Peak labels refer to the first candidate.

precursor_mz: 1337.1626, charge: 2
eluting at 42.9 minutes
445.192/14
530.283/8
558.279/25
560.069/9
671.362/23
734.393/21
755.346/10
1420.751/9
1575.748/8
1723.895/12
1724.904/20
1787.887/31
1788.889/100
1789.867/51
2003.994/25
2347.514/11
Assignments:
ion	m/z
y6	734.393
y16	1787.887
b4	445.192
b5	558.279
b6	671.362
y16-CH4SO	1723.895
a5	530.283
y16-CH4SO isotope	1724.904
Top candidate: TDDLLLSQPDTGEQALEIAEM[Oxidation]LVR
Conf.: toss-up
Lower-ranked matches: none

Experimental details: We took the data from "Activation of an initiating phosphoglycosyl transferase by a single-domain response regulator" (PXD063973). The specimen is from Myxococcus xanthus DK 1622. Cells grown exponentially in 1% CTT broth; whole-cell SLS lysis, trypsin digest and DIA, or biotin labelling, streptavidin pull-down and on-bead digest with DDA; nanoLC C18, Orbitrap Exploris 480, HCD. Conditions of this sample: strain: DK1622 background; material: cells. Digestion enzyme: trypsin. Fragmentation was carried out by HCD, with Orbitrap Exploris 480 as the instrument.